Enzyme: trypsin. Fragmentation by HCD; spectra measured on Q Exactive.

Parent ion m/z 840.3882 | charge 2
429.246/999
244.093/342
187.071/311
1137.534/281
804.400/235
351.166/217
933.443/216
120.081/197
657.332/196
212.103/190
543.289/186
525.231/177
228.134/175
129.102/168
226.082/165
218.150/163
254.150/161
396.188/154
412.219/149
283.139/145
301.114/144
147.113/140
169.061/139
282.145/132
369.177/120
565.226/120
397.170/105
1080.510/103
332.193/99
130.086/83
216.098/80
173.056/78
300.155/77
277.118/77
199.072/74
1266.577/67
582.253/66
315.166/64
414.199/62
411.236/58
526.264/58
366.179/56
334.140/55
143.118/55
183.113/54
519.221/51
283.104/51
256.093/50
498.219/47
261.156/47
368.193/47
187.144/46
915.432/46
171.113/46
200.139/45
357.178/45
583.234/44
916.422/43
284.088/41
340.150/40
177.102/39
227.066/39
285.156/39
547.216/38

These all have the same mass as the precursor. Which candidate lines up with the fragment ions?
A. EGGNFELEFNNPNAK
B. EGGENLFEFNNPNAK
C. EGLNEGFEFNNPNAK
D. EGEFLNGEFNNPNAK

Chosen: C (EGLNEGFEFNNPNAK). For the b and y ions, the match counts are 10 for A, 11 for B, 14 for C and 9 for D.

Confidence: 99%
Matched peaks: 120.081 = imm. F, 129.102 = y1-H2O, 130.086 = y1-NH3, 143.118 = int. GL-CO, 147.113 = y1, 169.061 = b2-H2O, 171.113 = int. GL, 187.071 = b2, 200.139 = y2-H2O, 212.103 = int. NP, 216.098 = int. NE-CO, 218.150 = y2, 226.082 = int. NE-H2O, 228.134 = int. LN, 244.093 = int. NE, 277.118 = int. FE, 282.145 = b3-H2O, 283.104 = int. NEG-H2O, 283.139 = int. PNA, 285.156 = int. GLN, 300.155 = b3, 301.114 = int. NEG, 315.166 = y3-NH3, 332.193 = y3, 334.140 = int. EGF, 357.178 = int. LNE, 396.188 = b4-H2O, 397.170 = b4-NH3, 411.236 = y4-H2O, 412.219 = y4-NH3, 414.199 = b4, 429.246 = y4, 525.231 = b5-H2O, 526.264 = y5-NH3, 543.289 = y5, 582.253 = b6-H2O, 583.234 = b6-NH3, 657.332 = y6, 804.400 = y7, 915.432 = y8-H2O, 916.422 = y8-NH3, 933.443 = y8, 1080.510 = y9, 1137.534 = y10, 1266.577 = y11